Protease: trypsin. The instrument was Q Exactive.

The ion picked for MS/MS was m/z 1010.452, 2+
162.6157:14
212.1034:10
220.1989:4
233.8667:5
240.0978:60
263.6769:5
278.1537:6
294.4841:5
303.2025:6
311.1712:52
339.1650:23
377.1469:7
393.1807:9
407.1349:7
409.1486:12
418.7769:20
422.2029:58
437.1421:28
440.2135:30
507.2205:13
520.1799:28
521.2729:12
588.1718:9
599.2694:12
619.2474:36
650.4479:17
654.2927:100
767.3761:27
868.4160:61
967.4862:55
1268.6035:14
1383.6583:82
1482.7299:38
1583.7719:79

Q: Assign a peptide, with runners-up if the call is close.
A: [+42.0106]-AS[+79.9663]GVTVDDSVVTIFNDMK
Confidence: 99%

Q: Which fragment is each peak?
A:
mz,ion
278.1537,y2
393.1807,y3
507.2205,y4
654.2927,y5
767.3761,y6
868.4160,y7
967.4862,y8
1268.6035,y11
1383.6583,y12
1482.7299,y13
1583.7719,y14
437.1421,b4
240.0978,b3-H3PO4
339.1650,b4-H3PO4
440.2135,b5-H3PO4
520.1799,b5-H2O
619.2474,b6-H2O
409.1486,a4
377.1469,int FND

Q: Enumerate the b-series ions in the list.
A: b4.

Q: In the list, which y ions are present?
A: y2, y3, y4, y5, y6, y7, y8, y11, y12, y13 and y14.